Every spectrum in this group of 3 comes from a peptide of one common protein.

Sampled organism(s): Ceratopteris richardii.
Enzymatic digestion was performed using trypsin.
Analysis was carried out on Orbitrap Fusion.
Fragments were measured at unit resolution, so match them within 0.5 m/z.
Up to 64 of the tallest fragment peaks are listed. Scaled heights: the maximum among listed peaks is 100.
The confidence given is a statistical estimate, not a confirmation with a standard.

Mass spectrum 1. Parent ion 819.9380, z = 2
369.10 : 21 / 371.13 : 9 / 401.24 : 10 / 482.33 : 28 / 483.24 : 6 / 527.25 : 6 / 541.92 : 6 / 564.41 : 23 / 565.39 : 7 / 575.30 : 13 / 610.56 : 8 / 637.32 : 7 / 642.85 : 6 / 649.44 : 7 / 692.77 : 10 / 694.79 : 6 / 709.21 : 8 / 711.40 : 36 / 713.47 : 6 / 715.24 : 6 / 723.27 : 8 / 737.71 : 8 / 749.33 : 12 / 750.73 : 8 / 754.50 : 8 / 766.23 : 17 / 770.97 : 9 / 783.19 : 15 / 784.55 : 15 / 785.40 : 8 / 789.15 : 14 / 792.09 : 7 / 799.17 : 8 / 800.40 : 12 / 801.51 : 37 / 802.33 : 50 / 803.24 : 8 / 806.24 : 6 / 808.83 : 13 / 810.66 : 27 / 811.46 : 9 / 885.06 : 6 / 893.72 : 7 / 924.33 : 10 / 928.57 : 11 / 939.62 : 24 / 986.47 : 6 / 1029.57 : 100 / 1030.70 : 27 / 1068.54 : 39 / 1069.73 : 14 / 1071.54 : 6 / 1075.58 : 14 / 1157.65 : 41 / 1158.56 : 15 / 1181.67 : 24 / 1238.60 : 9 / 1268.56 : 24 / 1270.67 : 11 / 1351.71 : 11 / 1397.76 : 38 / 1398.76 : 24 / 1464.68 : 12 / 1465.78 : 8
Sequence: IQESLEDIFYLLR [very strong, 99%]
Interpreted peaks:
b3 371.13
y3 401.24
y4 564.41
y4 M+1 565.39
y5 711.40
y12-H2O^2+ 754.50
b8 928.57
y7 939.62
y8 1068.54
y8 M+1 1069.73
b9 1075.58
y9 1181.67
b10 1238.60
y10 1268.56
b11 1351.71
y11 1397.76
y11 M+1 1398.76
b12 1464.68
b12 M+1 1465.78

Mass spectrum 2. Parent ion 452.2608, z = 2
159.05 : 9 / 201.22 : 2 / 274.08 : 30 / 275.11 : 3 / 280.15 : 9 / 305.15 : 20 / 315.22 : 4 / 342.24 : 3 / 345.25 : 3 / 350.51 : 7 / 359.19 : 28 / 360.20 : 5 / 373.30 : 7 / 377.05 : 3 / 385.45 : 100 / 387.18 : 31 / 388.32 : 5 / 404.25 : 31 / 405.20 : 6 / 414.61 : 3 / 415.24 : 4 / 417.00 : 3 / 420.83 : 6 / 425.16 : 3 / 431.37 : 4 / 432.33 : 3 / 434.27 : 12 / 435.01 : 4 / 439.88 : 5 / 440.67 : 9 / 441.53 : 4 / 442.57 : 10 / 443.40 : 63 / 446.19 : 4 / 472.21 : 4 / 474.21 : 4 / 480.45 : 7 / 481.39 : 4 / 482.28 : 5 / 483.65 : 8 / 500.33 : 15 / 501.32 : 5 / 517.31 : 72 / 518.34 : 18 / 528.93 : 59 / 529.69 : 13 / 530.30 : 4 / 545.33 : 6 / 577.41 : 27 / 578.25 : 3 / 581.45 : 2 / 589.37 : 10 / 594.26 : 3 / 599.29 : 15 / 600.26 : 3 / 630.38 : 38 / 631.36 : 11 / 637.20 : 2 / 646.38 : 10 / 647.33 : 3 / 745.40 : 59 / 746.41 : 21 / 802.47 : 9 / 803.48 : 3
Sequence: TGDIIVSAK [very strong, 99%]
Interpreted peaks:
b2 159.05
b3 274.08
y3 305.15
a4 359.19
b4 387.18
b4 M+1 388.32
y4 404.25
y4 M+1 405.20
precursor-H2O^2+ 443.40
a5 472.21
b5-H2O 482.28
b5 or y5-NH3 500.33
y5 517.31
y5 M+1 518.34
b6 599.29
b6 M+1 600.26
y6 630.38
y6 M+1 631.36
y7 745.40
y7 M+1 746.41
y8 802.47
y8 M+1 803.48

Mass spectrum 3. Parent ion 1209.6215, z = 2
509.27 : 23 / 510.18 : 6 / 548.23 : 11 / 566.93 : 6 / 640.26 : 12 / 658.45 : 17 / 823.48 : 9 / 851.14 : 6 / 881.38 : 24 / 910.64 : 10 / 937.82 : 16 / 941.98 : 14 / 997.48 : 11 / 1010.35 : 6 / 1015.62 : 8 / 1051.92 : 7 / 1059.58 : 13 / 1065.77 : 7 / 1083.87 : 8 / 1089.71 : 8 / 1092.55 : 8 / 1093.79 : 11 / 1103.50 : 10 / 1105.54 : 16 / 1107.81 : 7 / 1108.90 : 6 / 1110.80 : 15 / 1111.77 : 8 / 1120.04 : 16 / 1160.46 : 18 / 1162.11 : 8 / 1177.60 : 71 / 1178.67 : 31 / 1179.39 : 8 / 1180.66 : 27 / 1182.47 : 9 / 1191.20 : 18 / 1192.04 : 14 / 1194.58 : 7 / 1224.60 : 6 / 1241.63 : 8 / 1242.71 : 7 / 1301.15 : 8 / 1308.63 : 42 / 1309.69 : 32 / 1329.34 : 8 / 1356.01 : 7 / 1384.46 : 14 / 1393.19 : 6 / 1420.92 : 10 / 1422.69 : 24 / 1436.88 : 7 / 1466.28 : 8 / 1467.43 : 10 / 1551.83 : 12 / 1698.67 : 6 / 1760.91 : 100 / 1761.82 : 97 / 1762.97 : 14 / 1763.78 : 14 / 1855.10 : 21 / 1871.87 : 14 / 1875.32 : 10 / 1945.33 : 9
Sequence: SDLGTALPIEIMPAGEFQPLYR [very strong, 99%]
Interpreted peaks:
y4 548.23
b7-H2O 640.26
b7 or y5-H2O 658.45
y6 823.48
y16^2+ 937.82
b10 997.48
y19^2+ 1051.92
b11-H2O 1092.55
y10 1177.60
y10 M+1 1178.67
b12-NH3 1224.60
b12 1241.63
b12 M+1 1242.71
y11 1308.63
y11 M+1 1309.69
y15 1760.91
y15 M+1 1761.82

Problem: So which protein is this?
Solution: PPIase cyclophilin-type domain-containing protein (KP509_25G015100, A0A8T2RQX2).

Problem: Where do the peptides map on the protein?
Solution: IQESLEDIFYLLR (136-148), SDLGTALPIEIMPAGEFQPLYR (329-350), TGDIIVSAK (428-436).

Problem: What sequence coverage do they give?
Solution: The sequence coverage is 44 of 452 residues, equal to 10%.